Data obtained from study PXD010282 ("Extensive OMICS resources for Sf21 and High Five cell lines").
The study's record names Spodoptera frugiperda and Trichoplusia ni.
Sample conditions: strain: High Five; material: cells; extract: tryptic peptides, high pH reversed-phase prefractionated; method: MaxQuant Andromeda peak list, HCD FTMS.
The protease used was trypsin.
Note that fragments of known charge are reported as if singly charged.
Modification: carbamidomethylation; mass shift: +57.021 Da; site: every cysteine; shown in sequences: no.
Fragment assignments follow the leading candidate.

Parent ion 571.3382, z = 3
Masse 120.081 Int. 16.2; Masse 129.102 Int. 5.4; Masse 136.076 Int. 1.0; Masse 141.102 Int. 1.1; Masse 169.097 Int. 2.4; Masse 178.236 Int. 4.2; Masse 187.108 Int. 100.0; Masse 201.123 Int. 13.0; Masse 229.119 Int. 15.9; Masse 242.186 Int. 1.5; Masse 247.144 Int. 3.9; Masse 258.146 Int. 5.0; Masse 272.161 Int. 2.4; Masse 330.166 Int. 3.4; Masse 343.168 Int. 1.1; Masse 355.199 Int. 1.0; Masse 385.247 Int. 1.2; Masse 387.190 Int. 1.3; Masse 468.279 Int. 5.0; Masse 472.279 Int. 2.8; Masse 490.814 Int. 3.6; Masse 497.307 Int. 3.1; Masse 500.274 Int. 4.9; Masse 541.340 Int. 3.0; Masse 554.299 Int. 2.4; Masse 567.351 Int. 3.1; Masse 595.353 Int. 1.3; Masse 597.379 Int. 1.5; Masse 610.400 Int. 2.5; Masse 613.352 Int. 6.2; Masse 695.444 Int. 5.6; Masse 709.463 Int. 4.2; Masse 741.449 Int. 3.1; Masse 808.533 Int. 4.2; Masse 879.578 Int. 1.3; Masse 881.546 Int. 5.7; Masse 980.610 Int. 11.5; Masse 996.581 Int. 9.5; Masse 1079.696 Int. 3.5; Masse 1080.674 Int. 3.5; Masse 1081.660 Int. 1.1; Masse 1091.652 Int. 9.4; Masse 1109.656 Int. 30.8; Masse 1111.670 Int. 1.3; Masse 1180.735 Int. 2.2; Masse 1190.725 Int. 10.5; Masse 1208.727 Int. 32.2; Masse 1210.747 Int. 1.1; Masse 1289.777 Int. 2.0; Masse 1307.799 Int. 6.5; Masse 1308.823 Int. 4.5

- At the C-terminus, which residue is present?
  A, alanine.

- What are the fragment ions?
  187.108 y2 +PA
258.146 y3 +A
229.119 b2 +VE
330.166 b3 +T
387.190 b4 +G
500.274 b5 +I
613.352 b6 +L
741.449 b7 +K
996.581 b10 +PGT
1109.656 b11 +I
1208.727 b12 +V
1307.799 b13 +V
169.097 y2-18
1081.660 y11-18
595.353 b6-18
1091.652 b11-18
1190.725 b12-18
1289.777 b13-18
201.123 a2
472.279 a5
1180.735 a12
242.186 LK internal
247.144 VF internal
272.161 TGI internal
385.247 TGIL internal
468.279 PGTIV internal
567.351 PGTIVV internal
120.081 immonium F

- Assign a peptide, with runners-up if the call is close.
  {"VETGILKPGTIVVFAPA": 0.99}

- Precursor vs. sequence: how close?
  Theoretical m/z = 571.3379, thus error = +0.4 ppm.

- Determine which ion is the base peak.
  The peak at m/z 187.108 belongs to y2, i.e. the last 2 residues (PA), charge 1+.

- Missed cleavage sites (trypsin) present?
  No site was missed.